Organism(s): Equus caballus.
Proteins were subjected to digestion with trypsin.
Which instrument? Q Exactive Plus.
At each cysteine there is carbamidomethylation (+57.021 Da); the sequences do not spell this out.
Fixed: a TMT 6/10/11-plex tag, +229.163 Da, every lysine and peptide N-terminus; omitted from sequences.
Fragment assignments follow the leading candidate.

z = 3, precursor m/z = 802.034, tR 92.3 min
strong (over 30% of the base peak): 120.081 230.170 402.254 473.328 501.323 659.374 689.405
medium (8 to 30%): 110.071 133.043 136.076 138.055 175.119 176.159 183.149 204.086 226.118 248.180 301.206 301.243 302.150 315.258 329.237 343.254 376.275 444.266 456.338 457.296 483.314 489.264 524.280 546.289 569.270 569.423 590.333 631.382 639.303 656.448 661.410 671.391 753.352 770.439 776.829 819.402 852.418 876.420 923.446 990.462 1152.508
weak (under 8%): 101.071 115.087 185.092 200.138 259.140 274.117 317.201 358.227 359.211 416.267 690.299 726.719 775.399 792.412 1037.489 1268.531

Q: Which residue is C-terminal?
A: R, that is, arginine.

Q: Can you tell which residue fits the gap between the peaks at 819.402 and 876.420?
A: gap=57.018; residue=glycine (G); residue mass=57.021

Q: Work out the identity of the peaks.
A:
m/z 230.17: whole tag
m/z 120.08: imm(F)
m/z 659.37: b4
m/z 133.04: imm(C(cam))
m/z 753.35: y6
m/z 546.29: b3
m/z 990.46: b7
m/z 329.24: b1
m/z 524.28: y4
m/z 852.42: y7
m/z 819.40: b5
m/z 175.12: y1
m/z 301.24: a1
m/z 923.45: y8
m/z 876.42: b6
m/z 639.30: y5
m/z 489.26: b2
m/z 1152.51: y10
m/z 1037.49: y9
m/z 259.14: y2-NH3
m/z 359.21: y3-H2O

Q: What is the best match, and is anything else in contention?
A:
  VCGLCGNFDDNAVNDFTTR - 99%

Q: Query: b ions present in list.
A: b1, b2, b3, b4, b5, b6 and b7.

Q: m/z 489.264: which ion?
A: m/z 489.264: b2, the first 2 residues (VC), charge 1+.

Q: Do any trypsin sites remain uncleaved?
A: None.

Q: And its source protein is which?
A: Mucin 5AC, oligomeric mucus/gel-forming (A0A9L0RAU9), residues 935 to 953.